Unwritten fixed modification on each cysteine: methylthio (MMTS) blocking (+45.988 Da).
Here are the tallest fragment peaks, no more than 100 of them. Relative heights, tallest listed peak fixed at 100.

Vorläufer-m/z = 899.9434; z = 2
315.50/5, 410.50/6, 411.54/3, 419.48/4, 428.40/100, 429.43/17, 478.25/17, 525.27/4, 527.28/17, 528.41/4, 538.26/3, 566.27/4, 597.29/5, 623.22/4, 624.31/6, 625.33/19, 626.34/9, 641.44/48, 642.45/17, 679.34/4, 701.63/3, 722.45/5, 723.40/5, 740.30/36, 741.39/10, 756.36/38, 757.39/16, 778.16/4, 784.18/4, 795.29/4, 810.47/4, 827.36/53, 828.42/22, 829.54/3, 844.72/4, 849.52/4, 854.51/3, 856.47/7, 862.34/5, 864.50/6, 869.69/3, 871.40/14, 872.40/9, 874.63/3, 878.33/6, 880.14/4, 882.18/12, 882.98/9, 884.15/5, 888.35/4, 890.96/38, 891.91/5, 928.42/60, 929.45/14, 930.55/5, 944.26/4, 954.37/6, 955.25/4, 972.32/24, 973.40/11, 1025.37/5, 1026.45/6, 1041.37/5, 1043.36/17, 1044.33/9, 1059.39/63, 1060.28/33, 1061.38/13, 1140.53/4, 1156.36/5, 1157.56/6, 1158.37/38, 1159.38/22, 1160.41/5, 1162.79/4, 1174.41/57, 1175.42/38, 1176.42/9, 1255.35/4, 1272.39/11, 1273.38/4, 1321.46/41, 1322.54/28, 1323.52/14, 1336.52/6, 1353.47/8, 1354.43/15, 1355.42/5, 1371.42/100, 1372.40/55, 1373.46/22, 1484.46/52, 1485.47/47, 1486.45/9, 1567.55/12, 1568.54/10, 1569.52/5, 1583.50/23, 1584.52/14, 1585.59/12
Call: SKVYFDMTADNVPVGR
Estimated confidence: 99%
Molecular formula: C79H123N21O25S | Bonds covered: 13 of 15 | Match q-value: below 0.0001 | Stretches of unproven order: P13-V14, G15-R16
Peak labels:
y4 428.40
y5 527.28
y6 641.44
y7 756.36
y8 827.36
y9 928.42
y10 1059.39
y11 1174.41
y12 1321.46
y13 1484.46
y14 1583.50
y15²⁺ 856.47
b4 478.25
b5 625.33
b6 740.30
b7 871.40
b8 972.32
b9 1043.36
b10 1158.37
b11 1272.39
b12 1371.42
b14 1567.55
y6-H2O 623.22
y6-NH3 624.31
y10-H2O 1041.37
y11-H2O 1156.36
y11-NH3 1157.56
b6-H2O 722.45
b6-NH3 723.40
b8-H2O 954.37
b9-H2O 1025.37
b9-NH3 1026.45
b10-H2O 1140.53
b11-NH3 1255.35
b12-H2O 1353.47
b12-NH3 1354.43
a5 597.29
precursor-H2O²⁺ 890.96
y4 M+1 429.43
y5 M+1 528.41
b5 M+1 626.34
y6 M+1 642.45
b6 M+1 741.39
y7 M+1 757.39
y8 M+1 828.42
b7 M+1 872.40
y9 M+1 929.45
b8 M+1 973.40
b9 M+1 1044.33
y10 M+1 1060.28
b10 M+1 1159.38
y11 M+1 1175.42
b11 M+1 1273.38
y12 M+1 1322.54
b12-NH3 M+1 1355.42
b12 M+1 1372.40
y13 M+1 1485.47
b14 M+1 1568.54
y14 M+1 1584.52

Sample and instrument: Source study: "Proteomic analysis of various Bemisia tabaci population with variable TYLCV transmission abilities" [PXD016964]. Material from Bemisia tabaci was analysed. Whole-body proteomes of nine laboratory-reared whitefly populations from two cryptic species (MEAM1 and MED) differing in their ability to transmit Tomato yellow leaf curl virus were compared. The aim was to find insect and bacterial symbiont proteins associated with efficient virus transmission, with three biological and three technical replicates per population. Recorded for this sample: material: whole adult insects; medium: cotton seedlings. Digestion of the proteins employed trypsin. Tandem mass spectra were obtained on LTQ Orbitrap Velos. MS2 resolution: low (0.5 m/z tolerance).